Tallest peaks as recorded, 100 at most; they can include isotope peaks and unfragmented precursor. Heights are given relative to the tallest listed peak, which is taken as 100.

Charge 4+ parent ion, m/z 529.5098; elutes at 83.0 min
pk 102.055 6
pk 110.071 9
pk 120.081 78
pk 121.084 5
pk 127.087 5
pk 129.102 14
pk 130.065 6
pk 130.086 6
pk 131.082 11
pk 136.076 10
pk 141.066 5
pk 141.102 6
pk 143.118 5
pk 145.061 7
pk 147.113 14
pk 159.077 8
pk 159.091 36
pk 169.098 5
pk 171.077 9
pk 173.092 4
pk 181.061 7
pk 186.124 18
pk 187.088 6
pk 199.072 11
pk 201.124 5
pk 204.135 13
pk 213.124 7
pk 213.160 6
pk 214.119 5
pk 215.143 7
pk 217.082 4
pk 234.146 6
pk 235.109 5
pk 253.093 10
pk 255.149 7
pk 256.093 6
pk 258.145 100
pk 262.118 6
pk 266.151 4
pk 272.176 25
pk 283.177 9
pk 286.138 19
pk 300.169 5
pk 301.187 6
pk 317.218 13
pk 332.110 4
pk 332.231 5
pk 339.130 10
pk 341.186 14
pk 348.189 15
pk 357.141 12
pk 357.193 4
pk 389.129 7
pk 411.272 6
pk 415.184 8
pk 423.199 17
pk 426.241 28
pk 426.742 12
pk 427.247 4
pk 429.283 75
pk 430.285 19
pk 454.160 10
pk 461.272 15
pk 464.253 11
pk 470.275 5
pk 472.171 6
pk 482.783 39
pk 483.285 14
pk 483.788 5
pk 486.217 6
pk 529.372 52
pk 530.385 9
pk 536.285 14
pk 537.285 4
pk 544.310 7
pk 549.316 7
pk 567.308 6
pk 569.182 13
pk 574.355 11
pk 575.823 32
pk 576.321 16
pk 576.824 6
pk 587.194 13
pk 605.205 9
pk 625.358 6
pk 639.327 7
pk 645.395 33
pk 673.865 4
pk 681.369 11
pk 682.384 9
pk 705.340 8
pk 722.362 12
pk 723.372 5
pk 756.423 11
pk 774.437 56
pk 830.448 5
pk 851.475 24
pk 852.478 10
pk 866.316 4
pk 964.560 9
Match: ESGTDDFNVWIGLHDPK[+57.0215]K (fair, 75%)
Observed mass: 2114.010 Da
Labelled peaks: 147.113 -> y1 +K, 332.231 -> y2 +K[+57.0215], 429.283 -> y3 +P, 215.143 -> y3++, 544.310 -> y4 +D, 681.369 -> y5 +H, 341.186 -> y5++, 851.475 -> y7 +GL, 426.241 -> y7++, 964.560 -> y8 +I, 482.783 -> y8++, 575.823 -> y9++ +W, 625.358 -> y10++ +V, 682.384 -> y11++ +N, 217.082 -> b2 +ES, 605.205 -> b6, 866.316 -> b8 +FN, 129.102 -> y1-H2O, 130.086 -> y1-NH3, 411.272 -> y3-H2O, 567.308 -> y9-NH3++, 673.865 -> y11-NH3++, 199.072 -> b2-H2O, 256.093 -> b3-H2O, 357.141 -> b4-H2O, 472.171 -> b5-H2O, 587.194 -> b6-H2O, 102.055 -> a1, 131.082 -> internal GT-CO, 141.066 -> internal GT-H2O, 145.061 -> internal SG, 159.077 -> internal GT, 186.124 -> internal NV-CO, 214.119 -> internal NV, 253.093 -> internal HD, 262.118 -> internal FN, 272.176 -> internal WI-CO, 283.177 -> internal PK[+57.0215], 300.169 -> internal WI, 332.110 -> internal TDD, 357.193 -> internal WIG, 389.129 -> internal GTDD, 423.199 -> internal GLHD, 470.275 -> internal WIGL, 110.071 -> immonium H, 120.081 -> immonium F, 159.091 -> immonium W, 121.084 -> immonium F M+1, 426.742 -> y7++ M+1, 427.247 -> y7++ M+2, 430.285 -> y3 M+1, 483.285 -> y8++ M+1, 483.788 -> y8++ M+2, 576.321 -> y9++ M+1, 576.824 -> y9++ M+2, 852.478 -> y7 M+1

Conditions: The study's record names Homo sapiens and Mus musculus. Sample conditions: material: pancreatic islets. For digestion, trypsin was used. Which instrument and fragmentation? Q Exactive and HCD.